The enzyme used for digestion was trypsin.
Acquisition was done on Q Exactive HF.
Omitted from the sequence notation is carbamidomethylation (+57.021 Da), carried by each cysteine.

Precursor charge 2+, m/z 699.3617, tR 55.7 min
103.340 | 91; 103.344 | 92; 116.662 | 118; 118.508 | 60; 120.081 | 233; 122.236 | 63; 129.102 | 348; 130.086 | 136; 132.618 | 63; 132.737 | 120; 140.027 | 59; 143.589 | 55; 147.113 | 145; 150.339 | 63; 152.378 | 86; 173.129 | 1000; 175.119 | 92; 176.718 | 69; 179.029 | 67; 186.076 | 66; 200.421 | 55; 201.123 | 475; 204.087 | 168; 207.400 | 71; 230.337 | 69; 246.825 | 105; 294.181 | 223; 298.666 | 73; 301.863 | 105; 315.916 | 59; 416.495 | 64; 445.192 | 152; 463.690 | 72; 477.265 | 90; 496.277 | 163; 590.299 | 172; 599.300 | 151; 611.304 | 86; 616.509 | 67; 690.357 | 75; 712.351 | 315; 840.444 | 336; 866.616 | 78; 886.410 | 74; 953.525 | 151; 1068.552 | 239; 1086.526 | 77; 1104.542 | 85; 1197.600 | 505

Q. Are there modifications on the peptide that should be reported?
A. No, there is none to report.

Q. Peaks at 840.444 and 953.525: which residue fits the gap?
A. Observed difference: 113.081. Matching residue: leucine or isoleucine (L/I). Residue mass: 113.084.

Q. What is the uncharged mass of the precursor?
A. It comes to 1396.709 Da, via (m/z − 1.00728) × 2.

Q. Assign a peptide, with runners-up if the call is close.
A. SIEDLKTDTTFK (almost certain)

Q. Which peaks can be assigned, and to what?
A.
mz,ion
147.113,y(1)
294.181,y(2)
496.277,y(4)
611.304,y(5)
712.351,y(6)
840.444,y(7)
953.525,y(8)
477.265,y(8)²⁺
1068.552,y(9)
1197.600,y(10)
599.300,y(10)²⁺
201.123,b(2)
445.192,b(4)
1104.542,b(10)
129.102,y(1)-H2O
130.086,y(1)-NH3
590.299,y(10)-H2O²⁺
1086.526,b(10)-H2O
173.129,a(2)
690.357,p-H2O²⁺
120.081,F immonium